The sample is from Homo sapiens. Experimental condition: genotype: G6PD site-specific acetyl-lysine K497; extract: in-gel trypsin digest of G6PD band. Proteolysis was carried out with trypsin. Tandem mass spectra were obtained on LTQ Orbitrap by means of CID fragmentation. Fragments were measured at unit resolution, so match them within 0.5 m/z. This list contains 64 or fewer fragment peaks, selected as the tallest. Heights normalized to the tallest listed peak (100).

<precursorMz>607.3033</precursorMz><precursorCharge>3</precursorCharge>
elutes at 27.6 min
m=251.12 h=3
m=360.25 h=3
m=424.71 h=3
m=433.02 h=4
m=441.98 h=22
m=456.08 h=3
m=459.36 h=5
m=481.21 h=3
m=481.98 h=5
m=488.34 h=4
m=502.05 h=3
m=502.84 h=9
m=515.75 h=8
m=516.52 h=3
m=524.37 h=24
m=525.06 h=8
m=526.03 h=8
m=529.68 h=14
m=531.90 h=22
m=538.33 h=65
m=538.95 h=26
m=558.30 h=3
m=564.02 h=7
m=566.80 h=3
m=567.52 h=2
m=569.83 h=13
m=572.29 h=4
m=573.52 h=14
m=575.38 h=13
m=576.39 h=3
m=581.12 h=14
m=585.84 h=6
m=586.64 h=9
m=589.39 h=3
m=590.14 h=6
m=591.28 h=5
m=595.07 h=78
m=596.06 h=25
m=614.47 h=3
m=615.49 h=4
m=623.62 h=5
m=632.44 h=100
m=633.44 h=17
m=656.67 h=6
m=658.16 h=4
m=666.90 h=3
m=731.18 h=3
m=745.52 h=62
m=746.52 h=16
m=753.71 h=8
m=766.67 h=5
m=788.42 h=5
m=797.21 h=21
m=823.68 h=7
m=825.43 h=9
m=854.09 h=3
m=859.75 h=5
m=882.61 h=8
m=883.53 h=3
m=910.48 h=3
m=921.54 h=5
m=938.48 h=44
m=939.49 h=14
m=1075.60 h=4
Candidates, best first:
- LNSH(cam)MNALHLGSQANR - likely
- LNSHM(cam)NALHLGSQANR - long shot
Positional isomers that this scan does not fully resolve.
Protein: Glucose-6-phosphate 1-dehydrogenase (G6PD, P11413) | Location: 121-136 | Organism: Homo sapiens | Observed mass: 1818.888 Da
Interpreted peaks, taking the likeliest candidate: 360.25 = y3 +ANR | 488.34 = y4 +Q | 575.38 = y5 +S | 632.44 = y6 +G | 745.52 = y7 +L | 882.61 = y8 +H | 441.98 = y8++ | 656.67 = y12++ | 753.71 = y13++ +H(cam) | 502.84 = y13+++ | 797.21 = y14++ +S | 531.90 = y14+++ | 854.09 = y15++ +N | 569.83 = y15+++ | 825.43 = b7 | 938.48 = b8 +L | 1075.60 = b9 +H | 538.33 = b9++ | 595.07 = b10++ +L | 666.90 = b12++ +GS | 766.67 = b14++ +QA | 823.68 = b15++ +N | 921.54 = b8-NH3 | 576.39 = y5 iso1 | 633.44 = y6 iso1 | 746.52 = y7 iso1 | 883.53 = y8 iso1 | 939.49 = b8 iso1